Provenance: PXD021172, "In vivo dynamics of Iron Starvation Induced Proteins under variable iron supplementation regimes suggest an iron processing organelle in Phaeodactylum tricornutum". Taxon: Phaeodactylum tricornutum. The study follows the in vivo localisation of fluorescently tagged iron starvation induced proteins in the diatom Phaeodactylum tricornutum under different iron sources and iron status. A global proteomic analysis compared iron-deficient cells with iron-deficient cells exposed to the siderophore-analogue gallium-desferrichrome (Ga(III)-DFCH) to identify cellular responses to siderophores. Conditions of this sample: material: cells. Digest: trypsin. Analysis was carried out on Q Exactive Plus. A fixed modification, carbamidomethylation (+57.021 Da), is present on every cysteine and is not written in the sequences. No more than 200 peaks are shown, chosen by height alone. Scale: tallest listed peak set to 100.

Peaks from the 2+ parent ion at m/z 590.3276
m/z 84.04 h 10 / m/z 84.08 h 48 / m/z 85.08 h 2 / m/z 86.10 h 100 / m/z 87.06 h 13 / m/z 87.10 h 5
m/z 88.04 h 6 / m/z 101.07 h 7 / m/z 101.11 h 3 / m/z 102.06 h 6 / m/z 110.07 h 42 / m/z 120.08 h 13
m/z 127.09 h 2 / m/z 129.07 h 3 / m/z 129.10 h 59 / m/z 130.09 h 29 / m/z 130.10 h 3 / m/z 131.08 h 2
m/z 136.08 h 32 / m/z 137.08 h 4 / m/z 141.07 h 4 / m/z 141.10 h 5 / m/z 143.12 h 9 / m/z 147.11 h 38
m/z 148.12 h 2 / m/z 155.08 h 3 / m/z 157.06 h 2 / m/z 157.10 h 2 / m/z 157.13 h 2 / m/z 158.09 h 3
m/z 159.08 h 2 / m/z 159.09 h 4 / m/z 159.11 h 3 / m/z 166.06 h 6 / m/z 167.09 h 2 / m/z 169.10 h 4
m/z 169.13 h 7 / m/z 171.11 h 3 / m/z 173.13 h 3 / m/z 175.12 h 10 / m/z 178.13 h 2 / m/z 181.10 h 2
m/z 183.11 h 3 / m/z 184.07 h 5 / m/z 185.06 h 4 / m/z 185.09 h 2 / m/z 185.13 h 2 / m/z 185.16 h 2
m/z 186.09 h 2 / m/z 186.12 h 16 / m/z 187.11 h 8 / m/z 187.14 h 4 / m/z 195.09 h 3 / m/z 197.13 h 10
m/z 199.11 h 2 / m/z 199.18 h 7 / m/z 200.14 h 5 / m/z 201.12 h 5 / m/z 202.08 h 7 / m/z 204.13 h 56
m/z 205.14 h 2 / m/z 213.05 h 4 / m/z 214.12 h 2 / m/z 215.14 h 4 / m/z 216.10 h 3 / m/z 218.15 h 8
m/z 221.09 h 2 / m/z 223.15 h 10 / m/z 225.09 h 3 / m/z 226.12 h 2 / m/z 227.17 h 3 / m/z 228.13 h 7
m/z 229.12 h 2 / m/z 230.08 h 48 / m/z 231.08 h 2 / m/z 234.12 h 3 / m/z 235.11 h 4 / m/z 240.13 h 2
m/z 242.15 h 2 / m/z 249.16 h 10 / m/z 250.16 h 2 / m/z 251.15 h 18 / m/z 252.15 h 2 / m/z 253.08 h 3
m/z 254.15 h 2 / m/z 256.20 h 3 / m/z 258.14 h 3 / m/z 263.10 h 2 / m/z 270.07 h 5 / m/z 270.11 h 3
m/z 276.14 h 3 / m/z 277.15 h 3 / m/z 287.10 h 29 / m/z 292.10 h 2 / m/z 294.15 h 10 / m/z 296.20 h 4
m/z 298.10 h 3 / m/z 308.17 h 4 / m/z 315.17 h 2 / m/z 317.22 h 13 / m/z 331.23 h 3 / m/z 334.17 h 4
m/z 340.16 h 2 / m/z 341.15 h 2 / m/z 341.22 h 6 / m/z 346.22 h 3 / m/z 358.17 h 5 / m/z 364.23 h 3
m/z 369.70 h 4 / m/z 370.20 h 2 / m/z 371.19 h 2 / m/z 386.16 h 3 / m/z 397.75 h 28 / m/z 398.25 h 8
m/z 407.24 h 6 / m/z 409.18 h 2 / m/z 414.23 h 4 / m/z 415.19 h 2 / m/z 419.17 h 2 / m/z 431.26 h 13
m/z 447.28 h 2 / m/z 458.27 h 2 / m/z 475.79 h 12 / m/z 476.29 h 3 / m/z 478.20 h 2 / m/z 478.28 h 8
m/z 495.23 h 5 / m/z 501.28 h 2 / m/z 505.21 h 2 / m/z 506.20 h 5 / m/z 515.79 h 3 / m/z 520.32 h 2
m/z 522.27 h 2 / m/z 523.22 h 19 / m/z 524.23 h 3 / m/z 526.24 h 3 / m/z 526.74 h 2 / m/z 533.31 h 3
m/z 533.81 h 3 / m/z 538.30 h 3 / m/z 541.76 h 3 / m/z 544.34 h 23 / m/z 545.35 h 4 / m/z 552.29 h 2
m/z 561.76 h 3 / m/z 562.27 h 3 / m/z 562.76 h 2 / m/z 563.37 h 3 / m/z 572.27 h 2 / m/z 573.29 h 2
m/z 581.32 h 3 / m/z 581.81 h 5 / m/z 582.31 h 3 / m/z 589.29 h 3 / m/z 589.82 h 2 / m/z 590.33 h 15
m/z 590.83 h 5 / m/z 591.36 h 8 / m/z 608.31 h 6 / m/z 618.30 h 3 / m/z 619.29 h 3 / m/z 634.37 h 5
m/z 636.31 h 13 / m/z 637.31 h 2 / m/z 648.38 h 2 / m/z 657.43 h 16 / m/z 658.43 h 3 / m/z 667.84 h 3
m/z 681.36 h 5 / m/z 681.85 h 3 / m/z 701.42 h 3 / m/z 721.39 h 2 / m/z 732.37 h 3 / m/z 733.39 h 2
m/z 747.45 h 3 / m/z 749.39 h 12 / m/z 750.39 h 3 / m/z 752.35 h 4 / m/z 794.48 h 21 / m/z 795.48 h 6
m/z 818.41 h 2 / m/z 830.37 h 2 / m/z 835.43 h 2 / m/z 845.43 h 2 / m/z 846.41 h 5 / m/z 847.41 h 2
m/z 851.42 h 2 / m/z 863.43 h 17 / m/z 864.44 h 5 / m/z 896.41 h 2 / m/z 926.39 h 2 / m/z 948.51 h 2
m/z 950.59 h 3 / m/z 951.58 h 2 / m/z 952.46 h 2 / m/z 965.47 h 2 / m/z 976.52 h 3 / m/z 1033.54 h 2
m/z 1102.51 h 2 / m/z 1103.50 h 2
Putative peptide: NDGVHILNIGK - 99%
Mods: none | Formula: C51H86N16O16 | Monoisotopic mass: 1178.6408 Da | Precursor mass error: -0.1 ppm | Bonds covered: 10 of 10 | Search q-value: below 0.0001 | Protein's organism: Phaeodactylum tricornutum | Neutral mass: 1178.641 Da | Order not shown by the fragments: none
Annotation: 147.11 -> y1, 204.13 -> y2, 317.22 -> y3, 431.26 -> y4, 544.34 -> y5, 657.43 -> y6, 794.48 -> y7, 397.75 -> y7++, 447.28 -> y8++, 475.79 -> y9++, 533.31 -> y10++, 230.08 -> b2, 287.10 -> b3, 386.16 -> b4, 523.22 -> b5, 636.31 -> b6, 749.39 -> b7, 863.43 -> b8, 976.52 -> b9, 1033.54 -> b10, 129.10 -> y1-H2O, 130.09 -> y1-NH3, 186.12 -> y2-H2O, 187.11 -> y2-NH3, 414.23 -> y4-NH3, 213.05 -> b2-NH3, 270.07 -> b3-NH3, 505.21 -> b5-H2O, 506.20 -> b5-NH3, 618.30 -> b6-H2O, 619.29 -> b6-NH3, 846.41 -> b8-NH3, 87.06 -> a1, 202.08 -> a2, 358.17 -> a4, 495.23 -> a5, 608.31 -> a6, 721.39 -> a7, 835.43 -> a8, 581.32 -> precursor-H2O++, 581.81 -> precursor-NH3++, 590.33 -> precursor++, 143.12 -> IG-CO internal, 157.10 -> GV internal, 171.11 -> IG internal, 199.18 -> IL-CO internal, 200.14 -> LN-CO internal, 223.15 -> HI-CO internal, 227.17 -> IL internal, 228.13 -> LN internal, 251.15 -> HI internal, 294.15 -> GVH internal, 341.22 -> ILN internal, 364.23 -> HIL internal, 407.24 -> GVHI internal, 409.18 -> DGVH internal, 478.28 -> HILN internal, 84.08 -> imm K-NH3, 86.10 -> imm L/I, 88.04 -> imm D, 101.11 -> imm K, 110.07 -> imm H, 85.08 -> imm K-NH3 M+1, 87.10 -> imm L/I M+1, 130.10 -> y1-H2O M+1, 148.12 -> y1 M+1, 205.14 -> y2 M+1, 231.08 -> b2 M+1, 252.15 -> HI internal M+1, 398.25 -> y7++ M+1, 476.29 -> y9++ M+1, 524.23 -> b5 M+1, 533.81 -> y10++ M+1, 545.35 -> y5 M+1, 582.31 -> precursor-NH3++ M+1, 590.83 -> precursor++ M+1, 637.31 -> b6 M+1, 658.43 -> y6 M+1, 750.39 -> b7 M+1, 795.48 -> y7 M+1, 847.41 -> b8-NH3 M+1, 864.44 -> b8 M+1